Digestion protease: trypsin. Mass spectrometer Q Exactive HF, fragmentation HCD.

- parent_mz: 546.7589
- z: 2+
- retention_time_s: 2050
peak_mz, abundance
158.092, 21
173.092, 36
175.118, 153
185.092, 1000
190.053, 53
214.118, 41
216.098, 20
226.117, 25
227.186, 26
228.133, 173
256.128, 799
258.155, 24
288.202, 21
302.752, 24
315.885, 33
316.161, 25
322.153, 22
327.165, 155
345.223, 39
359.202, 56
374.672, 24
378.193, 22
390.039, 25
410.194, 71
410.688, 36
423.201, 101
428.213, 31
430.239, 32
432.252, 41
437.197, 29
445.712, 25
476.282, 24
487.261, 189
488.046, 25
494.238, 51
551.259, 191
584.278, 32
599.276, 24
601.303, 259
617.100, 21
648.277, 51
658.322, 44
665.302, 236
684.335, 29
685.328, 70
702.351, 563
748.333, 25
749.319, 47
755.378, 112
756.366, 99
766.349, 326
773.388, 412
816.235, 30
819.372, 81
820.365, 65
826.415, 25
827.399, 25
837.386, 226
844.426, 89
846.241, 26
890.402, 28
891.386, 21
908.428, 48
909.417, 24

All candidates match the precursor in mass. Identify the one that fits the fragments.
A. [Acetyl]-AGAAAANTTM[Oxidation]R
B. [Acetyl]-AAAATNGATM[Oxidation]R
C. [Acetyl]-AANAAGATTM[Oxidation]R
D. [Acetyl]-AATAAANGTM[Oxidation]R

Option B.

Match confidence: very strong
Fragment matches:
b2	185.092
b3	256.128
y7-CH4SO	702.351
y8-CH4SO	773.388
y7	766.349
y6-CH4SO	601.303
y6	665.302
y8	837.386
y5	551.259
y5-CH4SO	487.261
a3	228.133
b4	327.165
y1	175.118
y3	423.201
y9-CH4SO	844.426
y8-H2O	819.372
y8-H2O^2+	410.194
y8-NH3	820.365
y3-CH4SO	359.202
y6-NH3	648.277
y4	494.238
y9	908.428
y7-NH3	749.319
internal AAA	214.118
internal AT	173.092
y8-NH3^2+	410.688
y4-CH4SO	430.239
b5	428.213
y9-H2O^2+	445.712
y7-H2O	748.333
y7-H2O^2+	374.672
b7	599.276
y2-CH4SO	258.155
y2	322.153
y1-NH3	158.092
internal TN	216.098